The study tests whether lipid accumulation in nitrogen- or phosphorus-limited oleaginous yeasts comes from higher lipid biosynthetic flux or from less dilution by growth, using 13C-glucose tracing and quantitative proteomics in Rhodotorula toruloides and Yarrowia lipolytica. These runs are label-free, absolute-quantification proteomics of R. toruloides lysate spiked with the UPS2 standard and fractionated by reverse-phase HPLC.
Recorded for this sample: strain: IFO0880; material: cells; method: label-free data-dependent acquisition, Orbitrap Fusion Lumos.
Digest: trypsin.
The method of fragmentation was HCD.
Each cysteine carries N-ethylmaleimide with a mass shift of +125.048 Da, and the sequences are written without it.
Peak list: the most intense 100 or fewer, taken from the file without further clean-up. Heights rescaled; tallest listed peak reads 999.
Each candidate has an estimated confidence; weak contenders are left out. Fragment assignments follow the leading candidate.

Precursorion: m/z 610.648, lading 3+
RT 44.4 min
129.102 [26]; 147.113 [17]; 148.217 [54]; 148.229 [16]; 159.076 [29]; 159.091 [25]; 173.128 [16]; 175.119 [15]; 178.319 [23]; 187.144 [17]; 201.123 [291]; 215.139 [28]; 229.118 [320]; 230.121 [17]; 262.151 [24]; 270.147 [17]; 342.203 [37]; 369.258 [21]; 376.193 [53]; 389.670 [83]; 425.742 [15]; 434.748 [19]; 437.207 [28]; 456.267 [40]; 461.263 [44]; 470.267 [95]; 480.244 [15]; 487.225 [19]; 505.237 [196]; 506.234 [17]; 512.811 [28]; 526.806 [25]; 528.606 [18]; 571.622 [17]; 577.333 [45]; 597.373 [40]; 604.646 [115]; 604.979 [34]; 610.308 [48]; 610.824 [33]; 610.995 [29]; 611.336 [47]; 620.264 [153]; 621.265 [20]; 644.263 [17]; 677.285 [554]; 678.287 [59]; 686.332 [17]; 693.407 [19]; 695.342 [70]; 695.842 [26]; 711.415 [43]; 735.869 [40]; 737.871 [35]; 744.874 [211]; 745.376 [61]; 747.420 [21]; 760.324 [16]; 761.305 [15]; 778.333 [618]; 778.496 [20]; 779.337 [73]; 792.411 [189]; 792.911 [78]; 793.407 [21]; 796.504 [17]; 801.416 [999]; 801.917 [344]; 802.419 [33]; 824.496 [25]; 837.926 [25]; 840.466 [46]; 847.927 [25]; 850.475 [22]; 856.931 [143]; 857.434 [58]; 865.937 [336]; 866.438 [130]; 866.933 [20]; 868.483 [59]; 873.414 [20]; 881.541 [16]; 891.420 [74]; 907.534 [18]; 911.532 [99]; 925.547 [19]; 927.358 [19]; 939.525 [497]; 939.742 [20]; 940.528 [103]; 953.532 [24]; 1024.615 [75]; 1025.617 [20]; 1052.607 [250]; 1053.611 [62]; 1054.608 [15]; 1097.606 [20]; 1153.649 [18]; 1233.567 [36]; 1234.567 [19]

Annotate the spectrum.
  175.119 y1+ +R
  262.151 y2+ +S
  376.193 y3+ +N
  505.237 y4+ +E
  620.264 y5+ +D
  677.285 y6+ +G
  778.333 y7+ +T
  389.670 y7++
  891.420 y8+ +L
  1233.567 y12+
  695.342 y13++ +R
  744.874 y14++ +V
  801.416 y15++ +L
  865.937 y16++ +E
  229.118 b2+ +VE
  342.203 b3+ +L
  597.373 b5+ +VR
  868.483 b8+ +PSS
  434.748 b8++
  939.525 b9+ +A
  470.267 b9++
  1052.607 b10+ +L
  526.806 b10++
  1153.649 b11+ +T
  577.333 b11++
  487.225 y4-H2O+
  760.324 y7-H2O+
  761.305 y7-NH3+
  873.414 y8-H2O+
  437.207 y8-H2O++
  686.332 y13-H2O++
  735.869 y14-H2O++
  792.411 y15-H2O++
  856.931 y16-H2O++
  850.475 b8-H2O+
  425.742 b8-H2O++
  461.263 b9-H2O++
  201.123 a2+
  911.532 a9+
  1024.615 a10+
  604.646 precursor-H2O+++
  159.076 int SA
  187.144 int LT-CO
  215.139 int LT
  230.121 b2+ 13C
  604.979 precursor-H2O+++ 13C
  621.265 y5+ 13C
  678.287 y6+ 13C
  695.842 y13++ 13C
  745.376 y14++ 13C
  779.337 y7+ 13C
  792.911 y15-H2O++ 13C
  793.407 y15-H2O++ 13C2
  801.917 y15++ 13C
  802.419 y15++ 13C2
  857.434 y16-H2O++ 13C
  866.438 y16++ 13C
  866.933 y16++ 13C2
  940.528 b9+ 13C
  1025.617 a10+ 13C
  1053.611 b10+ 13C
  1054.608 b10+ 13C2
  1234.567 y12+ 13C

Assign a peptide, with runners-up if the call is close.
  VELVRPSSALTGDENSR (99%)

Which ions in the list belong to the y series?
y1, y2, y3, y4, y5, y6, y7, y8, y12, y13, y14, y15 and y16.

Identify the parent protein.
AGC/DMPK/GEK protein kinase (AAT19DRAFT_9018, A0A2T0AJ13, Rhodotorula toruloides), residues 79 to 95; the same sequence is also encoded elsewhere (other genes: 1).

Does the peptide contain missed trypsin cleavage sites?
No, none.